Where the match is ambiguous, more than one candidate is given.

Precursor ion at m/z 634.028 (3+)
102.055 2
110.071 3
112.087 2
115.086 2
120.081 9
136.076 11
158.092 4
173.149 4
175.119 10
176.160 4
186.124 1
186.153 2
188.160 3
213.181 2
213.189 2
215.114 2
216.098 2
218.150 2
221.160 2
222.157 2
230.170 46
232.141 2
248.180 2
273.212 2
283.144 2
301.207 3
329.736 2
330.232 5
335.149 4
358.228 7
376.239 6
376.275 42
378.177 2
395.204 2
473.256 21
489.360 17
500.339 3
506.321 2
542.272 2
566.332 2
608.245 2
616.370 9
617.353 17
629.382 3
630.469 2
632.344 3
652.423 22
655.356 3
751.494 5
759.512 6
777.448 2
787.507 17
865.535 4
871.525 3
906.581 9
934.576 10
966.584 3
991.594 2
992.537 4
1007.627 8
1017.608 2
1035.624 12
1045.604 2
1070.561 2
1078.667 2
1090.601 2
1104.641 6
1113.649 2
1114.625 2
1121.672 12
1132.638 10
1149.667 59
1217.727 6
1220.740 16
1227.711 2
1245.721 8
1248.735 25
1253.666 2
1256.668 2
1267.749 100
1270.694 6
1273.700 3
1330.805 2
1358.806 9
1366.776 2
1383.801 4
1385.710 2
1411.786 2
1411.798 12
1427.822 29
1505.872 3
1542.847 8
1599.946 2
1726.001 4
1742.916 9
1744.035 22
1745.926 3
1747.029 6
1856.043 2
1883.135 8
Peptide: [+229.1629]-QN[+0.9840]K[+229.1629]TNSILFYGR (confidence 99%)
Formula: C80[13C]8H140N20[15N]2O24
Cleavages seen: 10 of 11
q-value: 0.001
Measured neutral mass: 1899.062 Da
Residues the ladder does not order: T4-N5
Fragment ions: imm R-NH3 (112.087), imm F (120.081), imm Y (136.076), y1-NH3+ (158.092), y1+ (175.119), y2-NH3+ (215.114), cleaved tag (230.170), y2+ (232.141), a1+ (330.232), b1+ (358.228), y3-NH3+ (378.177), y3+ (395.204), b2+ (473.256), y4+ (542.272), y5+ (655.356), a5+ (1017.608), b5+ (1045.604), y9+ (1070.561), a6+ (1104.641), b6-H2O+ (1114.625), b6+ (1132.638), a7+ (1217.727), b7-H2O+ (1227.711), b7+ (1245.721), a8+ (1330.805), b8+ (1358.806), y10+ (1427.822), b9+ (1505.872), y11+ (1542.847)

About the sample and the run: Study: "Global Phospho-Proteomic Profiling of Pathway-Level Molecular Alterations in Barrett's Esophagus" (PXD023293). Sample origin: Homo sapiens. Experimental condition: material: esophageal biopsy; multiplexed: Barrett's esophagus, paired adjacent normal and non-Barrett's control biopsies. Protein digestion was performed with trypsin. The peptides were measured on Q Exactive HF-X. Fragment peaks have been charge-reduced to 1+ wherever their charge could be determined.